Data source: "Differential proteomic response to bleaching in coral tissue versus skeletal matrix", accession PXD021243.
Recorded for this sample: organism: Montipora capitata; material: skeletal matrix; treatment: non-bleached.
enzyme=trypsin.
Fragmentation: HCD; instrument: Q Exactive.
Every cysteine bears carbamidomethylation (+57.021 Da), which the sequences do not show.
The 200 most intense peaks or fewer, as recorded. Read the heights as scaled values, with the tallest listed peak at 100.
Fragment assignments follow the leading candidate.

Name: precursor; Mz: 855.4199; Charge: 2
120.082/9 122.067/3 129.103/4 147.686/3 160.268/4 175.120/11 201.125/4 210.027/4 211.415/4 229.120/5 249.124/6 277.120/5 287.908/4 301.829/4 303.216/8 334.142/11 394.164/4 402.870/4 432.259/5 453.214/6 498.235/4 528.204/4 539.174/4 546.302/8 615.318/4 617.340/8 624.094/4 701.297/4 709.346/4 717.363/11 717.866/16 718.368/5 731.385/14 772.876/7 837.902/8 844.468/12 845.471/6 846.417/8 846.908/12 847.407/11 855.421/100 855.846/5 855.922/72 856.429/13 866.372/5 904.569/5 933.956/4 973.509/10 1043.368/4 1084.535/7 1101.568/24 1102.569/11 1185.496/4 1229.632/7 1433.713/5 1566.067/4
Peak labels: y1 +R 175.120, y2 +K 303.216, y3 +E 432.259, y4 +N 546.302, y5 +A 617.340, y6 +N 731.385, y7 +L 844.468, y8 +E 973.509, y9 +Q 1101.568, y10 +Q 1229.632, y10^2 615.318, y12 +GF 1433.713, y12^2 717.363, b2 +FE 277.120, b3 +G 334.142, b7 866.372, y9-NH3 1084.535, y13-H2O^2 772.876, a2 249.124, p-H2O^2 846.417, p-NH3^2 846.908, p^2 855.421, imm. F 120.082, y12^2 13C 717.866, y12^2 13C2 718.368, y7 13C 845.471, p-NH3^2 13C 847.407, p^2 13C 855.922, p^2 13C2 856.429, y9 13C 1102.569
Match: FEGFQQELNANEKR - confident, 99%
Modifications: none; Monoisotopic mass: 1708.8169 Da; Measured neutral mass: 1708.825 Da; Residues whose order the peaks leave open: F1-E2